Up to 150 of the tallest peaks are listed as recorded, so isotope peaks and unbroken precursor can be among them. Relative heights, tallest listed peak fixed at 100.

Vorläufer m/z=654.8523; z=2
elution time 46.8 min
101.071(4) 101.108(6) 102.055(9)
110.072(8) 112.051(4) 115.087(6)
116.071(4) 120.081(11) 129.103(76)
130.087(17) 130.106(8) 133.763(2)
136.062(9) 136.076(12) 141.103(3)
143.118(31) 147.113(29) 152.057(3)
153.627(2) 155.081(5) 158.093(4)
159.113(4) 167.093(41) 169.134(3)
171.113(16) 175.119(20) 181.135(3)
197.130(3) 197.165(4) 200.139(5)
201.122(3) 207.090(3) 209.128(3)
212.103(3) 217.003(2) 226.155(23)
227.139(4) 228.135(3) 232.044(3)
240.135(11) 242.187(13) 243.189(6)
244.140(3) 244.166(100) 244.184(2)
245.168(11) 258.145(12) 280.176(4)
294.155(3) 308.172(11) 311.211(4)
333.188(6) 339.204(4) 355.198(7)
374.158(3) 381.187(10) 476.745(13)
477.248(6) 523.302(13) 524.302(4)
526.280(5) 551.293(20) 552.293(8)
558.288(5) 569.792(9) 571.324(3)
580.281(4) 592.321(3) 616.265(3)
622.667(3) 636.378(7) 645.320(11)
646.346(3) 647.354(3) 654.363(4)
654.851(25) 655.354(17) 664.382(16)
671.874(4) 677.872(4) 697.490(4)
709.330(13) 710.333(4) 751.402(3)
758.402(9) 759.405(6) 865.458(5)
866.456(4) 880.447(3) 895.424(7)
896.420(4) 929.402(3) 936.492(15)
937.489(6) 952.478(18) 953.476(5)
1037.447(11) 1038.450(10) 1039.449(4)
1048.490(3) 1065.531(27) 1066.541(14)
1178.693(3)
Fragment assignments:
mz,ion
147.113,y1
244.166,y2
558.288,y5
645.320,y6
758.402,y7
952.478,y8
476.745,y8^2
526.280,y9^2
569.792,y10^2
171.113,b2
258.145,b3
551.293,b5
664.382,b6
751.402,b7
865.458,b8
936.492,b9
1065.531,b10
129.103,y1-H2O
130.087,y1-NH3
226.155,y2-H2O
227.139,y2-NH3
355.198,y3-H2O
240.135,b3-H2O
339.204,b4-H2O
143.118,a2
523.302,a5
636.378,a6
654.851,p^2
201.122,internal-IS
280.176,internal-H[+57.0215]I-CO
294.155,internal-VH[+57.0215]
308.172,internal-H[+57.0215]I
381.187,internal-SVH[+57.0215]
101.108,imm(K)
102.055,imm(E)
110.072,imm(H)
130.106,y1-H2O+i
245.168,y2+i
477.248,y8^2+i
524.302,a5+i
552.293,b5+i
655.354,p^2+i
759.405,y7+i
866.456,b8+i
937.489,b9+i
953.476,y8+i
1066.541,b10+i
ID: GISVH[+57.0215]ISNAEPK
Estimated confidence: 0.90
PTMs: carbamidomethylation on H5
Chemical formula: C56H93N17O19
Theoretical neutral mass: 1307.6834 Da
Precursor mass error: +5.1 ppm
From protein: TAR DNA-binding protein 43 (TARDBP, Q13148)
Taxon: Homo sapiens

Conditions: The study covers Escherichia coli and Homo sapiens. UV crosslinking of cells, OOPS interface enrichment of RNA-protein complexes, RNase release of proteins, tryptic digestion; nanoLC C18 50 cm, data-dependent top-20 HCD on Q Exactive (HEK293) or Orbitrap Lumos. Experimental condition: strain: HEK-293; material: cells; method: Q Exactive, data-dependent HCD, unlabeled. enzyme=trypsin. Fragmentation | HCD.